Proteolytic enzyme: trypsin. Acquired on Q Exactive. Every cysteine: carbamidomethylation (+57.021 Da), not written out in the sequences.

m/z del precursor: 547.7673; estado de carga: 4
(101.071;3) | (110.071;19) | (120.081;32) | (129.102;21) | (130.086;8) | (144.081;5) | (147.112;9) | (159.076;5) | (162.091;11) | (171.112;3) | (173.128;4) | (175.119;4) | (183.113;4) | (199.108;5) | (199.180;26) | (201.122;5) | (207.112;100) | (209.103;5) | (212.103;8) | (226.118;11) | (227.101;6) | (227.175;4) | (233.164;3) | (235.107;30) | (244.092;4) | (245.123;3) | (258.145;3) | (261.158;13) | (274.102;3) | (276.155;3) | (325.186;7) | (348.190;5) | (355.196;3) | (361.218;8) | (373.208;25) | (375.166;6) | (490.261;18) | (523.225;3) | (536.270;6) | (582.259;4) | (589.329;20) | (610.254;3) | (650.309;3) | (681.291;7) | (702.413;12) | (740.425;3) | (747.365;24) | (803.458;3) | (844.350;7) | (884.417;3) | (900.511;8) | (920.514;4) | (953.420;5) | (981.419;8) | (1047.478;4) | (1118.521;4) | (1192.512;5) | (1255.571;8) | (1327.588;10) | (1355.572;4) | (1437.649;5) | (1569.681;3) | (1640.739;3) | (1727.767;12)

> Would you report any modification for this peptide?
None to report.

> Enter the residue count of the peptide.
19 residues in total.

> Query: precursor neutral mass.
It is 2187.040 Da, since (m/z − 1.00728) × 4 gives that value.

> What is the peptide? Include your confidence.
- SFLISADQAHAYHPNYPEK | high

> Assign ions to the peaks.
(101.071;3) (Imm-Q) | (110.071;19) (Imm-H) | (120.081;32) (Imm-F) | (129.102;21) (y1-H2O) | (130.086;8) (y1-NH3) | (144.081;5) (?) | (147.112;9) (y1) | (159.076;5) (int SA) | (162.091;11) (?) | (171.112;3) (?) | (173.128;4) (int IS-CO) | (175.119;4) (?) | (183.113;4) (int IS-H2O) | (199.108;5) (int PE-CO) | (199.180;26) (int LI-CO) | (201.122;5) (int IS) | (207.112;100) (a2) | (209.103;5) (int AH) | (212.103;8) (int PN) | (226.118;11) (?) | (227.101;6) (int PE) | (227.175;4) (int LI) | (233.164;3) (int FL-CO) | (235.107;30) (b2) | (244.092;4) (int DQ) | (245.123;3) (?) | (258.145;3) (y2-H2O) | (261.158;13) (int FL) | (274.102;3) (int SAD) | (276.155;3) (y2) | (325.186;7) (?) | (348.190;5) (b3) | (355.196;3) (y3-H2O) | (361.218;8) (?) | (373.208;25) (y3) | (375.166;6) (int PNY) | (490.261;18) (?) | (523.225;3) (?) | (536.270;6) (y4) | (582.259;4) (?) | (589.329;20) (?) | (610.254;3) (?) | (650.309;3) (y5) | (681.291;7) (?) | (702.413;12) (?) | (740.425;3) (?) | (747.365;24) (y6) | (803.458;3) (?) | (844.350;7) (?) | (884.417;3) (y7) | (900.511;8) (?) | (920.514;4) (?) | (953.420;5) (?) | (981.419;8) (?) | (1047.478;4) (y8) | (1118.521;4) (y9) | (1192.512;5) (?) | (1255.571;8) (y10) | (1327.588;10) (?) | (1355.572;4) (?) | (1437.649;5) (y12-NH3) | (1569.681;3) (y13) | (1640.739;3) (y14) | (1727.767;12) (y15)
Probably co-isolated: KVPQVSTPTLVEVSR/3 at m/z 547.32, with 175.12 = y1, 361.22 = y3, 490.26 = y4, 589.33 = y5, 702.41 = y6, 740.43 = b7, 803.46 = y7, 900.51 = y8